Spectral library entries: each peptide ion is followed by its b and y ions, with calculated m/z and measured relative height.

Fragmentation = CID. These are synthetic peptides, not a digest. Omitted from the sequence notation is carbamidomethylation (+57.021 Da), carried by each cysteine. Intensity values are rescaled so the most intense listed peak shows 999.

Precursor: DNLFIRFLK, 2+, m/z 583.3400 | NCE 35
230.077 170 b(2)
260.197 10 y(2)
343.161 90 b(3)
380.211 10 b(6) 2+
407.265 40 y(3)
412.263 20 y(6) 2+
453.745 20 b(7) 2+
468.805 150 y(7) 2+
490.230 50 b(4)
510.287 10 b(8) 2+
525.827 999 y(8) 2+
563.366 150 y(4)
603.314 10 b(5)
676.450 230 y(5)
759.415 90 b(6)
823.519 340 y(6)
906.483 90 b(7)
936.603 80 y(7)
1019.567 250 b(8)

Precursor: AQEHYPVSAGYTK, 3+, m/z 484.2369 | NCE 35
200.103 40 b(2)
270.145 30 y(5) 2+
313.661 130 y(6) 2+
315.138 20 b(5) 2+
363.664 130 b(6) 2+
411.224 130 y(3)
413.198 430 b(7) 2+
456.714 120 b(8) 2+
466.204 60 b(4)
468.245 250 y(4)
492.233 10 b(9) 2+
493.253 20 y(9) 2+
520.743 20 b(10) 2+
539.282 150 y(5)
561.783 20 y(10) 2+
626.314 999 y(6)
629.268 90 b(5)
690.333 20 y(12) 2+
725.383 40 y(7)
726.321 20 b(6)
822.436 30 y(8)
825.389 100 b(7)
912.421 20 b(8)

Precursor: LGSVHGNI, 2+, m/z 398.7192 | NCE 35
132.102 170 y(1)
171.113 340 b(2)
246.145 40 y(2)
258.145 50 b(3)
270.150 10 y(5) 2+
276.150 20 b(6) 2+
303.166 170 y(3)
313.666 110 y(6) 2+
333.172 310 b(7) 2+
342.177 230 y(7) 2+
357.213 40 b(4)
440.225 210 y(4)
494.272 300 b(5)
539.294 100 y(5)
551.294 40 b(6)
626.326 759 y(6)
665.337 689 b(7)
683.347 999 y(7)

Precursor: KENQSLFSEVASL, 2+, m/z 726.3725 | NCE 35
219.134 100 y(2)
258.145 10 b(2)
290.171 110 y(3)
372.188 30 b(3)
389.239 90 y(4)
500.246 90 b(4)
518.282 70 y(5)
532.256 40 b(9) 2+
581.791 230 b(10) 2+
587.278 170 b(5)
605.314 280 y(6)
617.309 529 b(11) 2+
660.825 999 b(12) 2+
700.362 649 b(6)
752.383 350 y(7)
847.431 539 b(7)
865.467 60 y(8)
934.463 150 b(8)
952.499 90 y(9)
1063.505 300 b(9)
1080.557 20 y(10)
1162.574 579 b(10)
1194.600 30 y(11)
1233.611 539 b(11)
1320.643 10 b(12)

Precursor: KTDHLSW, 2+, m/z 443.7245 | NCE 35
205.097 749 y(1)
230.150 20 b(2)
241.622 10 b(4) 2+
292.129 999 y(2)
298.164 50 b(5) 2+
329.153 10 y(5) 2+
341.680 370 b(6) 2+
345.177 100 b(3)
379.677 20 y(6) 2+
405.213 140 y(3)
482.236 290 b(4)
542.272 90 y(4)
595.320 949 b(5)
657.299 90 y(5)
682.352 879 b(6)
758.347 410 y(6)

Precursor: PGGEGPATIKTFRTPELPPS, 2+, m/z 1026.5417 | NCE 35
300.155 130 y(3)
341.146 30 b(4)
413.239 30 y(4)
566.257 30 b(7)
639.335 60 y(6)
667.305 30 b(8)
693.393 20 y(12) 2+
740.383 30 y(7)
755.904 120 b(15) 2+
780.389 70 b(9)
820.426 170 b(16) 2+
827.962 80 y(15) 2+
856.473 200 y(16) 2+
876.968 999 b(17) 2+
896.484 140 y(8)
908.484 120 b(10)
920.994 110 y(17) 2+
925.494 340 b(18) 2+
949.505 90 y(18) 2+
974.020 250 b(19) 2+
978.015 60 y(19) 2+
1009.531 160 b(11)
1043.552 150 y(9)
1144.600 280 y(10)
1156.600 60 b(12)
1272.695 320 y(11)
1312.701 90 b(13)
1385.779 130 y(12)
1413.749 100 b(14)
1486.826 70 y(13)
1510.801 40 b(15)
1639.844 90 b(16)
1654.916 30 y(15)
1711.938 20 y(16)
1752.928 559 b(17)

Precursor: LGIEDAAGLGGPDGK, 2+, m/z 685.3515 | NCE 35
204.134 82 y(2)
284.197 98 b(3)
319.161 49 y(3)
322.174 33 y(7) 2+
350.685 49 y(8) 2+
386.203 16 y(9) 2+
413.239 82 b(4)
416.214 164 y(4)
421.722 33 y(10) 2+
473.235 639 y(5)
479.235 49 y(11) 2+
528.266 229 b(5)
530.257 950 y(6)
543.757 115 y(12) 2+
599.304 262 b(6)
600.299 328 y(13) 2+
628.810 262 y(14) 2+
643.341 360 y(7)
670.341 573 b(7)
700.362 999 y(8)
727.362 131 b(8)
771.400 704 y(9)
840.446 360 b(9)
842.437 393 y(10)
897.468 295 b(10)
954.489 98 b(11)
957.464 491 y(11)
1051.542 16 b(12)
1086.506 311 y(12)
1166.569 180 b(13)
1199.590 49 y(13)
1223.590 115 b(14)
1256.612 49 y(14)

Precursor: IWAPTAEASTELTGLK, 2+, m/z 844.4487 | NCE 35
300.171 120 b(2)
317.218 10 y(3)
371.208 130 b(3)
418.266 30 y(4)
531.350 30 y(5)
569.308 10 b(5)
610.822 10 y(12) 2+
640.345 80 b(6)
659.348 689 y(13) 2+
660.393 50 y(6)
694.867 729 y(14) 2+
761.440 130 y(7)
769.388 90 b(7)
787.907 50 y(15) 2+
848.472 40 y(8)
919.509 190 y(9)
927.457 70 b(9)
1028.505 10 b(10)
1048.552 200 y(10)
1119.589 80 y(11)
1157.547 20 b(11)
1220.637 30 y(12)
1270.631 20 b(12)
1317.690 999 y(13)
1371.679 20 b(13)
1388.727 350 y(14)
1541.785 30 b(15)

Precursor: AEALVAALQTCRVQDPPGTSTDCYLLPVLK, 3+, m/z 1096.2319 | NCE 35
456.318 140 y(4)
555.314 10 b(6)
569.402 30 y(5)
626.351 20 b(7)
692.374 10 b(13) 2+
739.435 30 b(8)
756.404 10 b(14) 2+
782.408 40 y(14) 2+
813.917 30 b(15) 2+
830.934 999 y(15) 2+
862.443 10 b(16) 2+
867.493 10 b(9)
888.448 160 y(16) 2+
939.481 10 b(18) 2+
952.477 60 y(17) 2+
968.541 20 b(10)
990.004 60 b(19) 2+
1002.011 30 y(18) 2+
1005.580 30 y(8)
1033.520 10 b(20) 2+
1080.062 10 y(19) 2+
1120.607 20 y(9)
1160.077 40 y(20) 2+
1210.601 60 y(21) 2+
1221.655 30 y(10)
1274.630 40 y(22) 2+
1284.673 30 b(12)
1308.687 70 y(11)
1331.172 40 y(23) 2+
1359.647 80 b(25) 2+
1366.691 40 y(24) 2+
1383.741 70 b(13)
1402.209 30 y(25) 2+
1409.734 20 y(12)
1416.189 270 b(26) 2+
1451.744 20 y(26) 2+
1511.800 90 b(14)
1514.249 40 b(28) 2+
1563.809 20 y(14)
1570.791 20 b(29) 2+
1626.827 310 b(15)
1660.861 70 y(15)
1775.888 20 y(16)